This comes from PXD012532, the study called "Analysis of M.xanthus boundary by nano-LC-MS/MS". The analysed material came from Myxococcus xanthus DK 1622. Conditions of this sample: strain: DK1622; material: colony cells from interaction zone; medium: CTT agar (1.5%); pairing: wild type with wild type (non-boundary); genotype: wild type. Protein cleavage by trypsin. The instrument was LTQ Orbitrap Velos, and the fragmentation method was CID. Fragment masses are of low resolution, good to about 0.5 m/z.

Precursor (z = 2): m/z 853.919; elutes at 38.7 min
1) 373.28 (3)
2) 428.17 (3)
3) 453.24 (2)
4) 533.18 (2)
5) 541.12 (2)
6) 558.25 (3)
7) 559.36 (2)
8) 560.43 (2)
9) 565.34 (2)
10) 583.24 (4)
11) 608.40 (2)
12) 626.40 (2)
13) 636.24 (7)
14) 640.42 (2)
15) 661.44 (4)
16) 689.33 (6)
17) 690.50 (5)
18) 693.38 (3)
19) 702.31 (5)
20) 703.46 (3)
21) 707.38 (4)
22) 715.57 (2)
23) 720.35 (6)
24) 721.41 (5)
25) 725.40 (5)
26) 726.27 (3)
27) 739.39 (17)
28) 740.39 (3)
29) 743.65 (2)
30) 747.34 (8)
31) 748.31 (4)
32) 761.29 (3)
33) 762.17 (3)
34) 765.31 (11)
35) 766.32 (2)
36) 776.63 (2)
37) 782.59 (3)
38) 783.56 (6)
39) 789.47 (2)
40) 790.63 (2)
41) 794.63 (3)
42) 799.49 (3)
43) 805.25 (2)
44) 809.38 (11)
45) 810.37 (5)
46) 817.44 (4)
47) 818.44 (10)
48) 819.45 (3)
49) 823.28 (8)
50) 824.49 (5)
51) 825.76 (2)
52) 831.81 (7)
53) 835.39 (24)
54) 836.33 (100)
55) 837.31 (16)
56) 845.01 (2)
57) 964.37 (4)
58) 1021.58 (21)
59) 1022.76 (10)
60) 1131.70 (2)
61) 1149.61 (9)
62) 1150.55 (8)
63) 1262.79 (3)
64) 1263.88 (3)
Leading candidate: ANGSDIKGDSTQTSLGR (prob. 0.99)
Modified residues: none | Chemical formula: C67H115N23O29 | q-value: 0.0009 | Source protein: Protein ImpD (MXAN_4809, Q1D303) | Residues: 11-27 | Precursor neutral mass: 1705.823 Da | Residues whose order the peaks leave open: N2-D5, D9-T11, T13-R17
Ions assigned:
- 533.18: y5+
- 661.44: y6+ +Q
- 964.37: y9+ +DST
- 1021.58: y10+ +G
- 1149.61: y11+ +K
- 1262.79: y12+ +I
- 818.44: y16++
- 558.25: b6+
- 1131.70: y11-H2O+
- 809.38: y16-H2O++
- 428.17: b5-NH3+
- 541.12: b6-NH3+
- 725.40: b8-H2O+
- 1022.76: y10+ isotope
- 1150.55: y11+ isotope